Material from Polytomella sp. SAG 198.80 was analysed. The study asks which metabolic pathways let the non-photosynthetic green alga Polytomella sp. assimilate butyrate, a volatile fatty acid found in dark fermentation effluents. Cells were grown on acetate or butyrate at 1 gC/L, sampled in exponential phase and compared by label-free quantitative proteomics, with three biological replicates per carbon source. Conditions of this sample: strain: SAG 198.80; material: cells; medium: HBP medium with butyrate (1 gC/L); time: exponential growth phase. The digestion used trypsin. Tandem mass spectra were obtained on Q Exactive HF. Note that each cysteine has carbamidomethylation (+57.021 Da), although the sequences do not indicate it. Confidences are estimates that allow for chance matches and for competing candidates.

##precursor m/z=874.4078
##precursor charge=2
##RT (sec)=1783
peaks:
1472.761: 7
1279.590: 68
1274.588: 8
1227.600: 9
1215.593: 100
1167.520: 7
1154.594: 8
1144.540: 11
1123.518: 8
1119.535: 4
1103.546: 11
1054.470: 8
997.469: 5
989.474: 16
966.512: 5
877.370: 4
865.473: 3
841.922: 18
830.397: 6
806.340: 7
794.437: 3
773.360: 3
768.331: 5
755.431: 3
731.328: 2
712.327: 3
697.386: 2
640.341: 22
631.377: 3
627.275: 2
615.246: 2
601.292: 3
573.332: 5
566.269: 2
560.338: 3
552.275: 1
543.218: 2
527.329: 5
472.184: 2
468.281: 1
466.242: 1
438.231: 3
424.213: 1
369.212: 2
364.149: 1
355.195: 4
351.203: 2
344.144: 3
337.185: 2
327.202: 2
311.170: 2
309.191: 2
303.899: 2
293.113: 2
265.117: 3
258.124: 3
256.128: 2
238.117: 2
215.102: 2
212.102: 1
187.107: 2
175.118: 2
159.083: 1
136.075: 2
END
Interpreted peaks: 560.338 is y5, 631.377 is y6, 794.437 is y7, 865.473 is y8, 966.512 is y9, 1154.594 is y11, 293.113 is b2, 364.149 is b3, 265.117 is a2, 136.075 is Imm-Y
Sequence: EYAETGMTAYATLQAK
Chance of being right: 90%
Lower-ranked matches: none close
Modifications: none
Precursor mass error: -7.1 ppm
Bond coverage: 8 of 15
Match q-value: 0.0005
Protein match: Isocitrate lyase (PPAR00522_LOCUS6381, A0A7S0YDB3)
Location: 126-141
Measured neutral mass: 1746.801 Da